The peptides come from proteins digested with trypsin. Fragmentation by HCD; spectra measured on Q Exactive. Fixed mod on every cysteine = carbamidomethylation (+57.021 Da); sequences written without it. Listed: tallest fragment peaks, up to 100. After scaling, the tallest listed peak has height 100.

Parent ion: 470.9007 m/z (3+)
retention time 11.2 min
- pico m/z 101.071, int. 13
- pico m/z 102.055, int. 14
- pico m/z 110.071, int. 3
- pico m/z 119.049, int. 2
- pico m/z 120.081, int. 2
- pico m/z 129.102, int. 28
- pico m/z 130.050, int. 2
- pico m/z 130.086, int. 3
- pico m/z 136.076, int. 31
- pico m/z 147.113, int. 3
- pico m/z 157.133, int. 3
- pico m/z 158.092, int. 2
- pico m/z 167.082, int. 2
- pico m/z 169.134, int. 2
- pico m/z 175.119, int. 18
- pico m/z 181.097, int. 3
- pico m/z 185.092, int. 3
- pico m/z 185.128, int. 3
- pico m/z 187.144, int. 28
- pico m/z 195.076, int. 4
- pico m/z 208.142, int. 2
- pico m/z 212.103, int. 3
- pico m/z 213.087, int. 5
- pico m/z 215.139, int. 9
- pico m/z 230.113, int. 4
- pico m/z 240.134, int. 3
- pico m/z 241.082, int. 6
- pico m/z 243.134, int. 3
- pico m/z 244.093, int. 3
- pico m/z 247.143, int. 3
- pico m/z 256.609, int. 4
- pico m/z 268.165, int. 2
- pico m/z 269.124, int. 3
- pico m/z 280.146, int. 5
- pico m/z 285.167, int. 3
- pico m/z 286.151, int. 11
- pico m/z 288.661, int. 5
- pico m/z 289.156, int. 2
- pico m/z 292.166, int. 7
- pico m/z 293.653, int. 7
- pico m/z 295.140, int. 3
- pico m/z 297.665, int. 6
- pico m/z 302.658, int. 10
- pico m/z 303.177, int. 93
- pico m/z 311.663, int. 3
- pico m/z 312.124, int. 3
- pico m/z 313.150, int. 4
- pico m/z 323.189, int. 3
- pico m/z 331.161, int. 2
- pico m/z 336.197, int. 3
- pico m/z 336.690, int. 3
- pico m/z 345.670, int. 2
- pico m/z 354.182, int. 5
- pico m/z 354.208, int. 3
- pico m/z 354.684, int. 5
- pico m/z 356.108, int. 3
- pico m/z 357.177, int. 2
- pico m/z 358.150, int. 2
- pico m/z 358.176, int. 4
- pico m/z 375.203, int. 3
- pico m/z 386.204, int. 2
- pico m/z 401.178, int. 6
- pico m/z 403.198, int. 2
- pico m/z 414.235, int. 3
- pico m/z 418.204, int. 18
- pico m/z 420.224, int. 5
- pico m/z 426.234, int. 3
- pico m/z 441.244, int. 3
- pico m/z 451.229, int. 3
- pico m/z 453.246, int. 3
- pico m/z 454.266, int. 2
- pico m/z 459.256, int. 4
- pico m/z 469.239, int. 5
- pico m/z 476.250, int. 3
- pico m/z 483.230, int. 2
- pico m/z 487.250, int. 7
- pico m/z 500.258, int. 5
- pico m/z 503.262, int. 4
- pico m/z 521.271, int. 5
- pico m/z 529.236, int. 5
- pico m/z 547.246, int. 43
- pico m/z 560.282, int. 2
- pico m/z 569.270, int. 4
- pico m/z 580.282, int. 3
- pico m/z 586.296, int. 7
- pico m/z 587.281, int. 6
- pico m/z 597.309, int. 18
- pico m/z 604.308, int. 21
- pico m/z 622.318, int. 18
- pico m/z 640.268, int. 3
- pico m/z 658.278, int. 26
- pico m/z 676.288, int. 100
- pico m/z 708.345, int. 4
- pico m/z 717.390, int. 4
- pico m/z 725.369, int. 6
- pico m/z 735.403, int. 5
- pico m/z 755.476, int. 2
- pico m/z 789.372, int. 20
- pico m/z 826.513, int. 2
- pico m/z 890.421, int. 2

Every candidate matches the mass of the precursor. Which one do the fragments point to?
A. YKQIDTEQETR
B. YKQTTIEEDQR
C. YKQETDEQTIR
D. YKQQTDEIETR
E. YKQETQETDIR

B, peptide YKQTTIEEDQR. Count the b and y ions that match: 3 for A, 13 for B, 3 for C, 3 for D and 3 for E.

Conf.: near certain, 98%
Annotation: 101.07 immonium Q; 102.06 immonium E; 136.08 immonium Y; 158.09 y1-NH3; 175.12 y1; 187.14 internal-TI-CO; 212.10 internal-QT-H2O; 215.14 internal-TI; 230.11 internal-QT; 243.13 internal-IE; 244.09 internal-DQ; 285.17 y2-H2O; 286.15 y2-NH3; 292.17 b2; 302.66 b5-H2O++; 303.18 y2; 311.66 b5++; 331.16 y8+++; 401.18 y3-NH3; 403.20 b3-NH3; 418.20 y3; 420.22 b3; 459.26 internal-KQTT; 503.26 b4-H2O; 521.27 b4; 529.24 y4-H2O; 547.25 y4; 604.31 b5-H2O; 622.32 b5; 658.28 y5-H2O; 676.29 y5; 717.39 b6-H2O; 735.40 b6; 789.37 y6; 890.42 y7